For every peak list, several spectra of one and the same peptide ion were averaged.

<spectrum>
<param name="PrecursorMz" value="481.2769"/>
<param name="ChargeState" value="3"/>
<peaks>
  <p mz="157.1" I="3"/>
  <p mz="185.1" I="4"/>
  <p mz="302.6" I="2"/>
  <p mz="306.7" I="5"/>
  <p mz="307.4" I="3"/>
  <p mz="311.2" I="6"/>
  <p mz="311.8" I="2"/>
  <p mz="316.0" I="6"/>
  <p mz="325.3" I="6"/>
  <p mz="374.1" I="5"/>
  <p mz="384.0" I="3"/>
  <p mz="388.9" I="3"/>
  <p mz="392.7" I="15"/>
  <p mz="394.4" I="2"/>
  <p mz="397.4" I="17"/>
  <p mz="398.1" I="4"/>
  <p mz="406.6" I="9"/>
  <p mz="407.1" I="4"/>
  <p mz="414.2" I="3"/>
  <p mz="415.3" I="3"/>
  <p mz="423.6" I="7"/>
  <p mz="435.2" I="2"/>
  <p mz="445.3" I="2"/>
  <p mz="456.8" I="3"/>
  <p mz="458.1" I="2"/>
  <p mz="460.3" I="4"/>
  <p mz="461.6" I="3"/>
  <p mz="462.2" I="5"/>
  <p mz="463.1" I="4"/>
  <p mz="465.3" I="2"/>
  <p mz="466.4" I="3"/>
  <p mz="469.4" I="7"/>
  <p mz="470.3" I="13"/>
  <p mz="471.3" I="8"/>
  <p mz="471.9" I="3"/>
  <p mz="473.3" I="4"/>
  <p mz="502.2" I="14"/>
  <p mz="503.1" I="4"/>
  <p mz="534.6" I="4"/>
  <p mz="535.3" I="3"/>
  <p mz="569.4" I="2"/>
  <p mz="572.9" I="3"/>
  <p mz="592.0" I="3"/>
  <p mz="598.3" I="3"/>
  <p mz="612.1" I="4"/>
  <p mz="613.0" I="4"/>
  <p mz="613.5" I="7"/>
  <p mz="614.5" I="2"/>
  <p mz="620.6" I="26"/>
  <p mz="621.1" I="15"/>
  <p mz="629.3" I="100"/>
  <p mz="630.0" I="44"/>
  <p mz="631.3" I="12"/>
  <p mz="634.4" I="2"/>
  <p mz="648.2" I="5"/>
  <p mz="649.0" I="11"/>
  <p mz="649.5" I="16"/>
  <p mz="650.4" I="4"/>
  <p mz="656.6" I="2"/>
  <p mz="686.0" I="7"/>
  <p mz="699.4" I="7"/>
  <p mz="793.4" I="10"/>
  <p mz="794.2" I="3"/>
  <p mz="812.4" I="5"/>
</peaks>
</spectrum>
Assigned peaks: 374.1: y3; 502.2: y4; 793.4: y6; 397.4: y6++; 629.3: y10++; 185.1: b2; 435.2: b4; 649.5: b6; 812.4: b7; 406.6: b7++; 631.3: b6-H2O; 157.1: a2; 620.6: y10-H2O++ or y10-NH3++; 503.1: y4 isotope; 650.4: b6 isotope
Shortlist:
1. ALLHTLYQQNLK 0.99
Share of listed intensity explained: 46%; Bond coverage: 6 of 11; From protein: Succinate dehydrogenase flavoprotein subunit (sdhA, P0AC41); Location: 144-155; Order taken from the database: A1-L2, L3-H4, T5-L6, N10-K12

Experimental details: Organism of origin: Escherichia coli. Precursor fragmentation: CID. Expect fragment mass errors of up to 0.5 m/z.